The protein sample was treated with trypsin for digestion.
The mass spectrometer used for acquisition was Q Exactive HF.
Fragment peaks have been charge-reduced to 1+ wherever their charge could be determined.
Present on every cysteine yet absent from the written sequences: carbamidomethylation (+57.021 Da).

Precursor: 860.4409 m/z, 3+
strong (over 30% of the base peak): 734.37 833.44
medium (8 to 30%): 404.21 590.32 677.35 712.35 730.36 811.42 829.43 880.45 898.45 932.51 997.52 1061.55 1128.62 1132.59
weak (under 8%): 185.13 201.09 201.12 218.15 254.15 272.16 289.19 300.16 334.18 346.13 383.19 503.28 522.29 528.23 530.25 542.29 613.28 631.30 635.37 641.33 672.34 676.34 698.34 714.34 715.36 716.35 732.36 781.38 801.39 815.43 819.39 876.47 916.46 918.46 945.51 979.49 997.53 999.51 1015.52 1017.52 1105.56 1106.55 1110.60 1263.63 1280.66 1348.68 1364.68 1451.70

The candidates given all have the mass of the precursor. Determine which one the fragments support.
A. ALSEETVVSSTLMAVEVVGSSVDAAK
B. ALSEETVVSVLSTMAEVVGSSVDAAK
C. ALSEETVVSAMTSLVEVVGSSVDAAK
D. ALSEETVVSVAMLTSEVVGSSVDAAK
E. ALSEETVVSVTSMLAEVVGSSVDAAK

It's B: ALSEETVVSVLSTMAEVVGSSVDAAK. Matched b and y ions: 18 for A, 23 for B, 17 for C, 18 for D and 20 for E.

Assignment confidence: high
Peak identities:
734.37 → y8
833.44 → y9
677.35 → y7
1132.59 → y12
932.51 → y10
1061.55 → y11
712.35 → b7-18
997.52 → b10-18
590.32 → y6
829.43 → b8
1128.62 → b11
898.45 → b9-18
730.36 → b7
404.21 → y4
811.42 → b8-18
289.19 → y3
716.35 → y8-18
1263.63 → y13
1015.52 → b10
218.15 → y2
185.13 → b2
1451.70 → y15
815.43 → y9-18
201.12 → y2-17
503.28 → y5
201.09 → AE internal
272.16 → b3
631.30 → b6
613.28 → b6-18
300.16 → AEV internal
530.25 → b5
346.13 → SEE internal
383.19 → b4-18
1110.60 → b11-18
254.15 → b3-18
916.46 → b9
1364.68 → y14